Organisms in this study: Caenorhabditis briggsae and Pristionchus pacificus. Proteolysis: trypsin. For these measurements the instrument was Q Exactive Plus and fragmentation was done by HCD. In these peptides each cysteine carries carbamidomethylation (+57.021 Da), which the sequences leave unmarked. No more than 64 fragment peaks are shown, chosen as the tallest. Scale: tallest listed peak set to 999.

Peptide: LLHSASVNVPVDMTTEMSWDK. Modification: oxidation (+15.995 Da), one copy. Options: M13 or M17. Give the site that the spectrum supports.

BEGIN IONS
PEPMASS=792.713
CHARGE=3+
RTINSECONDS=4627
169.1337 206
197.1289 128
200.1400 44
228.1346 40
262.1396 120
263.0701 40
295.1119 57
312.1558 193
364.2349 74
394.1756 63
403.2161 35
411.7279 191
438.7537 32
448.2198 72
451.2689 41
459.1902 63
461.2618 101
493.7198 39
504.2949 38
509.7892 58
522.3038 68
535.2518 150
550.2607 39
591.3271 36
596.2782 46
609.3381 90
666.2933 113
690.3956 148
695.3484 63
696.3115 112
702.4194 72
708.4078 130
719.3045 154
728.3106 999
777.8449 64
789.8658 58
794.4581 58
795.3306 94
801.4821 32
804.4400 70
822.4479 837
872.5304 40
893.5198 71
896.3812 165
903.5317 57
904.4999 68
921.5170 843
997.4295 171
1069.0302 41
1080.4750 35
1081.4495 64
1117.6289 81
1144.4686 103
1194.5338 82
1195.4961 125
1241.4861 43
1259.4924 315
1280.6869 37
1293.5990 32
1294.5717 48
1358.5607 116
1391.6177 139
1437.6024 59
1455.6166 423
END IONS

LLHSASVNVPVDM[Oxidation]TTEMSWDK, with M13 as the site. On the basis of y5 at 666.2933, y7 at 896.3812 and y8 at 997.4295, the site that fits is M13, not M17.

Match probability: 99%
Peaks accounted for:
169.13 → int(VP-CO)
197.13 → int(VP)
262.14 → y2
263.07 → int(DM[Oxidation])
312.16 → int(PVD)
364.23 → b3
403.22 → b8-NH3^2
411.73 → b8^2
448.22 → y3
451.27 → b4
459.19 → int(PVDM[Oxidation])
461.26 → b9^2
504.29 → b5-H2O
509.79 → b10^2
522.30 → b5
535.25 → y4
591.33 → b6-H2O
609.34 → b6
666.29 → y5
690.40 → b7-H2O
696.31 → y12-CH4SO^2
708.41 → b7
719.30 → y12-H2O^2
728.31 → y12^2
777.84 → y13^2
794.46 → a8
795.33 → y6
804.44 → b8-H2O
822.45 → b8
893.52 → a9
896.38 → y7
921.52 → b9
997.43 → y8
1080.48 → y9-CH4SO
1117.63 → b11
1144.47 → y9
1195.50 → y10-CH4SO
1241.49 → y10-H2O
1259.49 → y10
1294.57 → y11-CH4SO
1358.56 → y11
1391.62 → y12-CH4SO
1437.60 → y12-H2O
1455.62 → y12